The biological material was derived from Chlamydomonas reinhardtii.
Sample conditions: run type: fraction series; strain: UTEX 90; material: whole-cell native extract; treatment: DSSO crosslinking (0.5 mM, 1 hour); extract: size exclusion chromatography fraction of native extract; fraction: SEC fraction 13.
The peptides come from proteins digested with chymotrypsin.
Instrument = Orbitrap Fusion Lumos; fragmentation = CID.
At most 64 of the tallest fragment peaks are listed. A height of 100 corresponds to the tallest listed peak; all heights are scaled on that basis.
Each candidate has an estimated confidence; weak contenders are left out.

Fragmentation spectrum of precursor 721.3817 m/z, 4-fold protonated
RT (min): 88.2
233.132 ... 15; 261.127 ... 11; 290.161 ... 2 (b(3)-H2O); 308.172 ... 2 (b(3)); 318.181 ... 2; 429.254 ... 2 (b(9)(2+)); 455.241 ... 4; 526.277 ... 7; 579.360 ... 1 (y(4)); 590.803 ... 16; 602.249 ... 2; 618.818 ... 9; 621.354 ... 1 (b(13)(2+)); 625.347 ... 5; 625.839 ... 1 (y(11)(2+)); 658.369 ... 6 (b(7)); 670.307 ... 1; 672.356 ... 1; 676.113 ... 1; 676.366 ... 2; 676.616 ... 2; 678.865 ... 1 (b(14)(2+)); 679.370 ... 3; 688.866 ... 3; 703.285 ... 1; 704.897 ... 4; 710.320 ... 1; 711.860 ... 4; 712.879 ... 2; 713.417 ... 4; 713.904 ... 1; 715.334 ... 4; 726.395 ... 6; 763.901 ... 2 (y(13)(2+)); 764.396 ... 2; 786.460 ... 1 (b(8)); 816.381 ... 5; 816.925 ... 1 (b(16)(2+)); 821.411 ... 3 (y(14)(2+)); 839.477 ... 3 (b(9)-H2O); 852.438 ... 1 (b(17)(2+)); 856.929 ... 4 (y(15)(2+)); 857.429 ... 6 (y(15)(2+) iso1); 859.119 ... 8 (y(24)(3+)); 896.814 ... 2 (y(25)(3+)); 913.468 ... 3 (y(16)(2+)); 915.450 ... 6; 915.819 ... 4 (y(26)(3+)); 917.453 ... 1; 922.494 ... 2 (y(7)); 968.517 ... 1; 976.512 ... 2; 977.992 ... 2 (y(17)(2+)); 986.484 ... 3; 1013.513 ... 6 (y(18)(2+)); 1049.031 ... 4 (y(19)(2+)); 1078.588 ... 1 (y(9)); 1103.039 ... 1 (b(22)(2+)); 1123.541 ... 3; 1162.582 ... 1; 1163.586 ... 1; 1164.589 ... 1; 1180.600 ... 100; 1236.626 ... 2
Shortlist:
* HGLPPGVKAAELADFEATGVEDVIKRY (firm)
Mods: none; Mass error: +0.1 ppm; Bonds covered: 17 of 26; Organism: Chlamydomonas reinhardtii; Neutral mass: 2881.498 Da; Residues whose order the peaks leave open: P4-V7, F15-E16, G19-V20, E21-D22, I24-Y27